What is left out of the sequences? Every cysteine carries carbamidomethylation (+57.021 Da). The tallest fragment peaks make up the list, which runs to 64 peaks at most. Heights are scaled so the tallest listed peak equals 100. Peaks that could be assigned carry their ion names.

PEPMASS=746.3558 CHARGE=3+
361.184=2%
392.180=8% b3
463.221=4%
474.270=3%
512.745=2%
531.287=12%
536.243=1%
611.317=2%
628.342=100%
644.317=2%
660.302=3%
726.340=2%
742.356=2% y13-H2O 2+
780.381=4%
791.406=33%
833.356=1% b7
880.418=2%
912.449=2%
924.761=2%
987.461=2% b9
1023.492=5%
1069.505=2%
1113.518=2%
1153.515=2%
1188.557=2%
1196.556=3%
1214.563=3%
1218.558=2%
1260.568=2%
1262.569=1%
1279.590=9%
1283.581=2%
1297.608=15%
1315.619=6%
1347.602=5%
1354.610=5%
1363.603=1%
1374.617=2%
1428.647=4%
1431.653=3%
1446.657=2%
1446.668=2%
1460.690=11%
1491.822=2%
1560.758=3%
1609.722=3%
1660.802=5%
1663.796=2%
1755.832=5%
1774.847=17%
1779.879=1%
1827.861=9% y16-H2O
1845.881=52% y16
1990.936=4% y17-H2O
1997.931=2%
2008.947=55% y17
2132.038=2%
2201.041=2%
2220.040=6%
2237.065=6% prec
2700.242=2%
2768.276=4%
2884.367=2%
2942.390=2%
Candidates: {"LDYQESPPGKEISCWSVEL": "60%", "something unlisted": "40%"}
Observed mass: 2236.046 Da

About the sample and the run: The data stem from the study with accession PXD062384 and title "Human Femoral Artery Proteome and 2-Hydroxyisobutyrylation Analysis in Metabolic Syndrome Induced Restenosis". The biological material was derived from Homo sapiens. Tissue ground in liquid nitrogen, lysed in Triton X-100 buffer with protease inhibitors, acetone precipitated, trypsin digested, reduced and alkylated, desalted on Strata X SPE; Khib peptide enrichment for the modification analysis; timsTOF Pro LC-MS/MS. The enzyme used for digestion was trypsin. Data acquired on timsTOF Pro. The software merged each recognised isotope cluster into one peak at charge 1.